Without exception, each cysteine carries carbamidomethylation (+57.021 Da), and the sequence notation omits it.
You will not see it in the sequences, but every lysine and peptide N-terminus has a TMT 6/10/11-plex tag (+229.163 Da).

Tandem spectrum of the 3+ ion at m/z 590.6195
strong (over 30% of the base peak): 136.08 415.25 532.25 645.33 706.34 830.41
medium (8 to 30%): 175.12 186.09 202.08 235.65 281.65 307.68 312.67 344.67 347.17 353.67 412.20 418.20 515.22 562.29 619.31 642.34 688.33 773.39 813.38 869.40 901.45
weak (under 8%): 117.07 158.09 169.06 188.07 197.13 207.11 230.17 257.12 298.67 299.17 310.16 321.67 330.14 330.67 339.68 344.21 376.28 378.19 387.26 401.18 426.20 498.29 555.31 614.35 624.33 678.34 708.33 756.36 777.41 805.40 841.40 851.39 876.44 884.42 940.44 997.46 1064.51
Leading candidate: NAM[+15.9949]GSYAGQLNAGDR 99%
Precursor mass error: +0.1 ppm | Share of listed intensity explained: 78% | Order not shown by the fragments: G13-D14
Matched peaks: immonium Y (136.08); y8 (830.41); b5 (706.34); y5 (532.25); y6 (645.33); b2 (415.25); y1 (175.12); b5-H2O (688.33); y9 (901.45); b6 (869.40); b3 (562.29); b4 (619.31); y4 (418.20); internal GQ (186.09); b5-CH4SO (642.34); y3 (347.17); y7 (773.39); y5-NH3 (515.22); y8-NH3 (813.38); b1 (344.21); y10 (1064.51); a5 (678.34); b6-CH4SO (805.40); a6 (841.40); y7-NH3 (756.36); y1-NH3 (158.09); b4-CH4SO (555.31); internal AGQ (257.12); cleaved tag (230.17); internal GQL (299.17); b3-CH4SO (498.29); b7 (940.44); y3-NH3 (330.14); b7-CH4SO (876.44); y9-NH3 (884.42); y7-H2O²⁺ (378.19); b8 (997.46); y4-NH3 (401.18); b6-H2O (851.39); a2 (387.26)

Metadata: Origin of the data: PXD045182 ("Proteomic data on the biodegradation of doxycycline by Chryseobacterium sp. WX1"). The sample analysed here came from Chryseobacterium sp. P567. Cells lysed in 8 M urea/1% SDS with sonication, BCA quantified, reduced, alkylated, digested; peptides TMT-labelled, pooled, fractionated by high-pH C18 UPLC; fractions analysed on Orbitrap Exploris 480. Sample conditions: strain: WX1; material: cells; time: 24 h; medium: doxycycline degradation medium. For digestion, trypsin was used. Peptides were fragmented with HCD and the spectra were recorded on Orbitrap Exploris 480.